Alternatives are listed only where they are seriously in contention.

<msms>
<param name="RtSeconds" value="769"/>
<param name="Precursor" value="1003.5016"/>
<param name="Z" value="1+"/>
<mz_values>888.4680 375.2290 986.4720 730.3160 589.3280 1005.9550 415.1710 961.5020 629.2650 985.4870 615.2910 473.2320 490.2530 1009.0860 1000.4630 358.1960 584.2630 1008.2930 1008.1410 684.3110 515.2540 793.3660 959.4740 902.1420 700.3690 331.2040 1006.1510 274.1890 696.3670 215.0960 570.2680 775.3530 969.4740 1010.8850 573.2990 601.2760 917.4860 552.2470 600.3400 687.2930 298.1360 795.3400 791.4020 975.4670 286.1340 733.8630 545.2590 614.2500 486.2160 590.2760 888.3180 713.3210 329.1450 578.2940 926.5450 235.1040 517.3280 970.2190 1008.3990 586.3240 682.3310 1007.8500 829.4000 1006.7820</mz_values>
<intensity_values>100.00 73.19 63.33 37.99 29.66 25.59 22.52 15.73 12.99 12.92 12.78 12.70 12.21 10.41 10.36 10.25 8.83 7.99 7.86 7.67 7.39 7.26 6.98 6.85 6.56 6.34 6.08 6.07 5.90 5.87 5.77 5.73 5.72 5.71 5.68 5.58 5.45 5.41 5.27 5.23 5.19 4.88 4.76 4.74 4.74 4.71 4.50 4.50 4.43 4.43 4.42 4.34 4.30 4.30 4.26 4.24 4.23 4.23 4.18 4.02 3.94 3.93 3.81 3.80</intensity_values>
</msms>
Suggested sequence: DVAEVDTVR
How sure: 98%
Chemical formula: C41H70N12O17 | Theoretical neutral mass: 1002.4982 Da | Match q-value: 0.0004 | Order not fixed by the main ion series: none
Peak annotations: y2 +VR at 274.1890; y3 +T at 375.2290; y4 +D at 490.2530; y5 +V at 589.3280; y8 +VAE at 888.4680; b2 +DV at 215.0960; b3 +A at 286.1340; b4 +E at 415.1710; b6 +VD at 629.2650; b7 +T at 730.3160; b8 +V at 829.4000; y4-17 at 473.2320; y6-18 at 700.3690; a6 at 601.2760; precursor-18 at 985.4870; precursor-17 at 986.4720

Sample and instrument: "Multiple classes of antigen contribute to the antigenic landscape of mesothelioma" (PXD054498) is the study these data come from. This one is from Homo sapiens. Pleural effusion cells lysed; HLA class I complexes immunoprecipitated with W6/32 on Protein A resin, eluted with 10% acetic acid, filtered through a 5 kDa cutoff; Evosep One Whisper 20 SPD, timsTOF Pro 2 DDA with iRT peptides. Experimental condition: material: pleural effusion cells; clinical group: epithelioid malignant pleural mesothelioma; extract: HLA class I peptides (W6/32 immunoprecipitation). Proteolytic digestion was not part of the sample preparation. Spectra were acquired on Bruker Daltonics timsTOF series.